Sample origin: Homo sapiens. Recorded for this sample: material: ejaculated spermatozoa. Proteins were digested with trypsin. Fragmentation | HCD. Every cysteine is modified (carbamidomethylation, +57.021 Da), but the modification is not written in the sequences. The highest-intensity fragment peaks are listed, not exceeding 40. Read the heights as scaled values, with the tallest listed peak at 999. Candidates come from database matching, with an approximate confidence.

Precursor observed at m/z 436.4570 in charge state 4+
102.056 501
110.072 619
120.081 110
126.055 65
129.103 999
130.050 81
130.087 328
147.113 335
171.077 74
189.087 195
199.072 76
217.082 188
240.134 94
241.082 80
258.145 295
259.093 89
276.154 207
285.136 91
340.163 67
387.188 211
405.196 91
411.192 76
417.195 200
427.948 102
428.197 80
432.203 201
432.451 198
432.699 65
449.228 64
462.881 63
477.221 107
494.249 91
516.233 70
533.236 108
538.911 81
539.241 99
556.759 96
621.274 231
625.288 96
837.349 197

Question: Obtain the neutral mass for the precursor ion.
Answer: By the relation M = (m/z − 1.00728) × 4, M is 1741.799 Da.

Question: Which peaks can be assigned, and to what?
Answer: 147.113 y1 +K, 276.154 y2 +E, 405.196 y3 +E, 621.274 y5 +SE, 837.349 y7 +SE, 556.759 y9++ +FK, 625.288 y10++ +H, 417.195 y10+++, 462.881 y11+++ +H, 538.911 y13+++ +NN, 494.249 b4, 129.103 y1-H2O, 130.087 y1-NH3, 258.145 y2-H2O, 387.188 y3-H2O, 516.233 y4-H2O, 340.163 b3-NH3, 477.221 b4-NH3, 432.203 prec-NH3++++, 189.087 internal SE-CO, 199.072 internal SE-H2O, 217.082 internal SE, 241.082 internal EE-H2O, 259.093 internal EE, 285.136 internal HF, 102.056 imm. E, 110.072 imm. H, 120.081 imm. F, 432.451 prec-NH3++++ M+1, 432.699 prec-NH3++++ M+2, 539.241 y13+++ M+1

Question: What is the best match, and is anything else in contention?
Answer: KNNHHFKSESEEEK - firm

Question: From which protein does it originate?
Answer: Gamma-glutamyl hydrolase (GGH, Q92820), residues 281 to 294.

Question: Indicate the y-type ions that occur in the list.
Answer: y1, y2, y3, y5, y7, y9, y10, y11 and y13.

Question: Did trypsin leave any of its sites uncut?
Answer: The enzyme failed to cut after K1 and K7, giving a count of 2.

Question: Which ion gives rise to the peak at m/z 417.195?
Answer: That peak, m/z 417.195, is y10+++: the last 10 residues (HFKSESEEEK), charge 3+.